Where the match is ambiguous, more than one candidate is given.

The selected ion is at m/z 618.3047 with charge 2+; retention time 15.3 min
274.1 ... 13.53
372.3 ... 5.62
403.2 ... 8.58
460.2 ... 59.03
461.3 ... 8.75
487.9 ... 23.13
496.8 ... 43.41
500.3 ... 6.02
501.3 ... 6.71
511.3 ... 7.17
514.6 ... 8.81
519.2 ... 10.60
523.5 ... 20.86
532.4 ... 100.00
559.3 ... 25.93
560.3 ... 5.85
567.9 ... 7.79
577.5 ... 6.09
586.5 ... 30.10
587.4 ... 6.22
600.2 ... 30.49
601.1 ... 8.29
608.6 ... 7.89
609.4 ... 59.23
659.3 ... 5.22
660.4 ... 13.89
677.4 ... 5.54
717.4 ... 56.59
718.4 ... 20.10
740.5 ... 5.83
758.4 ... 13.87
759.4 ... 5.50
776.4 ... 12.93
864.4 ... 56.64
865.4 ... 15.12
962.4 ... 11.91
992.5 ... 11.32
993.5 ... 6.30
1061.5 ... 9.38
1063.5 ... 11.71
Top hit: TAAQM(ox)GTVGEVR 99%
PTMs: oxidation on M5
Calculated monoisotopic mass: 1234.5976 Da
Cleavages seen: 11 of 11
Stretches of unproven order: none
Annotation:
532.4  y10^2
609.4  p-H2O^2
460.2  y4
864.4  y8
717.4  y7
496.8  y9^2
559.3  y5
487.9  y9-H2O^2
523.5  y10-H2O^2
718.4  y7+i
865.4  y8+i
660.4  y6
758.4  b8-H2O
274.1  y2
776.4  b8
962.4  b10
1063.5  y10
992.5  y9
519.2  b5
1061.5  b11
461.3  y4+i
403.2  y3
567.9  y11^2
501.3  b5-H2O
993.5  y9+i
560.3  y5+i
372.3  b4
677.4  b7
659.3  b7-H2O

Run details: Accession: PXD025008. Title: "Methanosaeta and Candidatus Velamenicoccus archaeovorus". Sample conditions: run type: fraction series; organism: Methanosaeta and Candidatus Velamenicoccus archaeovorus (enrichment culture); material: cells; medium: methanogenic medium with limonene as carbon source; fraction: gel slice 02. Digestion enzyme: trypsin. Mass spectrometer: LTQ Orbitrap Velos. Fragmentation method: CID. Fragment m/z values are accurate only to about 0.5.